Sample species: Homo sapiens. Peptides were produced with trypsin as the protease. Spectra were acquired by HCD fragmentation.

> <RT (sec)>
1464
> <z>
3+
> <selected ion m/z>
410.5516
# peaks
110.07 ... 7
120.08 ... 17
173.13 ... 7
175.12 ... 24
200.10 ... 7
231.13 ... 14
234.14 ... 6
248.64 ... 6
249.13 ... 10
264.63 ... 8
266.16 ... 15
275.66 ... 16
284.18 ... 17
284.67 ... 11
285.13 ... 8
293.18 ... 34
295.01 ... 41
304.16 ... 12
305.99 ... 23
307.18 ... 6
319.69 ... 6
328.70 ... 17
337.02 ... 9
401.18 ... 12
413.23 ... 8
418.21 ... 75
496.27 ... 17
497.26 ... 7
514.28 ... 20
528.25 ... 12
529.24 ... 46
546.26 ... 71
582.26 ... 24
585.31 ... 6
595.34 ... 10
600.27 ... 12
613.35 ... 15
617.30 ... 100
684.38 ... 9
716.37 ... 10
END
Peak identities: 110.07 imm. H, 120.08 imm. F, 175.12 y1, 200.10 int. AQ, 248.64 b4-H2O++, 249.13 b2-NH3, 264.63 y4-H2O++, 266.16 b2, 285.13 int. HF, 304.16 y2, 307.18 b5++, 401.18 y3-NH3, 413.23 b3, 418.21 y3, 496.27 b4-H2O, 497.26 b4-NH3, 514.28 b4, 528.25 y4-H2O, 529.24 y4-NH3, 546.26 y4, 595.34 b5-H2O, 600.27 y5-NH3, 613.35 b5, 617.30 y5, 684.38 b6, 716.37 y6
Proposed peptides:
#1 KHFTVAQNER - 0.99
Mods: none
Explained intensity: 70%
Cleavages seen: 8 of 9
Source protein: Sulfotransferase 1C4 (SULT1C4, O75897)
Position in protein: 273-282
Organism: Homo sapiens
Stretches of unproven order: K1-H2